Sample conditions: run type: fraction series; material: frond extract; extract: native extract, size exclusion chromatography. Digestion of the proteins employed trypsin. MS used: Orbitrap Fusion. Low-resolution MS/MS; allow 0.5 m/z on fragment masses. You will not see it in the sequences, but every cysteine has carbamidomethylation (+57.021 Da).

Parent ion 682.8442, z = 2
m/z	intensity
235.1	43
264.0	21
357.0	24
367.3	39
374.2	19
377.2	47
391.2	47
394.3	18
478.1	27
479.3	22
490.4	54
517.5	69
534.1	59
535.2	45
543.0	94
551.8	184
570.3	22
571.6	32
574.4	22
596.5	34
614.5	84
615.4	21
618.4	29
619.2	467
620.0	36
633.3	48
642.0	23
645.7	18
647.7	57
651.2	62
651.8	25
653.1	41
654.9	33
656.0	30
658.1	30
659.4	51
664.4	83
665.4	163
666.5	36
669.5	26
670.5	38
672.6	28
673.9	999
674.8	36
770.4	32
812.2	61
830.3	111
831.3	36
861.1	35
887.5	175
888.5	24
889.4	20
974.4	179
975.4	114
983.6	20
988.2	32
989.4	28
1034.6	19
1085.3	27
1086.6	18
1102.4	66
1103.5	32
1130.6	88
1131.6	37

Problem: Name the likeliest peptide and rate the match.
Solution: {"VYQSGPNEITTR": "99%"}

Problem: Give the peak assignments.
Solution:
673.9  precursor-H2O^2
619.2  y5
551.8  y10^2
974.4  y9
887.5  y8
975.4  y9+i
830.3  y7
1102.4  y10
490.4  y4
633.3  y11^2
377.2  y3
391.2  b3
535.2  b5
235.1  a2
367.3  y6^2
620.0  y5+i
831.3  y7+i
1103.5  y10+i
478.1  b4
888.5  y8+i
374.2  b3-NH3

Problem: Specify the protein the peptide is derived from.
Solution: SOUL heme-binding protein (KP509_37G062400, A0A8T2Q8F0), residues 173 to 184.

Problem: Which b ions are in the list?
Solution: b3, b4 and b5.